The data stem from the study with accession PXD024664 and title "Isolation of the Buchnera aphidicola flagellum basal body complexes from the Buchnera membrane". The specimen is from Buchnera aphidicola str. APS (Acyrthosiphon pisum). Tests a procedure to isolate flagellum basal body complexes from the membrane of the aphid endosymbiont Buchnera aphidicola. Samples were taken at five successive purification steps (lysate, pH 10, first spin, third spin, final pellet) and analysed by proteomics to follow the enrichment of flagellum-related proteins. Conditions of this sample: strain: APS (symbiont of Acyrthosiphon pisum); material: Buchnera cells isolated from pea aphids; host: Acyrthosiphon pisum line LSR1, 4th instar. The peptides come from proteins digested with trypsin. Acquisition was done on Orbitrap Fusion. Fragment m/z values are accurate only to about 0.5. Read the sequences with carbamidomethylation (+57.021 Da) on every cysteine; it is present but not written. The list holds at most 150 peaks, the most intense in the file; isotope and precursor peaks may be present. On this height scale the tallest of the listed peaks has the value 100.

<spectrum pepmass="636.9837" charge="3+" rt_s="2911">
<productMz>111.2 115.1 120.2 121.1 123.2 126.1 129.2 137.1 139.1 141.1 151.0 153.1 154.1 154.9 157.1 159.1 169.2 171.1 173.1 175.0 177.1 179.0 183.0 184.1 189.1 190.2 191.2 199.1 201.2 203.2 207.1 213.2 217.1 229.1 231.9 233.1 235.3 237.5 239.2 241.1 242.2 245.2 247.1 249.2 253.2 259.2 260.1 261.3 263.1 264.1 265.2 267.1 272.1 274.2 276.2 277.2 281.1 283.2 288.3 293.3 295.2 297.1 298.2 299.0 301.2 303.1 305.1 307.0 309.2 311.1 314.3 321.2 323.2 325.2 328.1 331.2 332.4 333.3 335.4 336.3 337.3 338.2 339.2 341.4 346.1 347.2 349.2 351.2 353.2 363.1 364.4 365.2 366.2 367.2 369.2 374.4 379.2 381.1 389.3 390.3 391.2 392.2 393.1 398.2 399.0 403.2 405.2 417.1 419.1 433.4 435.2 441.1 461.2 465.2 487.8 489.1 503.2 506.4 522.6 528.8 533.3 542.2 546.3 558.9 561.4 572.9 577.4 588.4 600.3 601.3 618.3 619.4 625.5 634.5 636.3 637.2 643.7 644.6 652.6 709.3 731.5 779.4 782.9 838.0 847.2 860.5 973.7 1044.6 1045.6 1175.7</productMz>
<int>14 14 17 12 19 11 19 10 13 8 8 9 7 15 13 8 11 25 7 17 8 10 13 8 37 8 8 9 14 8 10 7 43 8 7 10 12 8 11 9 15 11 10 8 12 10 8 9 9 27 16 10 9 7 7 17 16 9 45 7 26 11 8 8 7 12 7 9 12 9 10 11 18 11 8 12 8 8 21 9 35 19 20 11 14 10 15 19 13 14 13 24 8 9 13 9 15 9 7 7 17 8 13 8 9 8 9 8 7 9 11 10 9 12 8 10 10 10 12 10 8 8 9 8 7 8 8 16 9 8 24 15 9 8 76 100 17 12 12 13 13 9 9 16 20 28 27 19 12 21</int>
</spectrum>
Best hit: SEEFIQMALEAEKDLR
Confidence in the match: firm
Mods: none
Precursor error: -0.3 ppm
Explained intensity: 18%
Bond coverage: 11 of 15
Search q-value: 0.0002
From protein: Phosphoserine aminotransferase (serC, P57397)
Residues: 43-58
Order not fixed by the main ion series: S1-E2, E3-I5, E12-K13
Fragment annotation: y2+ 288.3 | b2+ 217.1 | a2+ 189.1 | y7+ 860.5 | y8+ 973.7 | y10+ 1175.7 | y14++ 847.2 | y9+ 1044.6 | y1+ 175.0 | imm F 120.2 | y10++ 588.4 | y9+++ 349.2 | y6+ 731.5 | y11++ 652.6 | y9+ isotope 1045.6 | b2-H2O+ 199.1 | b11++ 625.5 | y3+ 403.2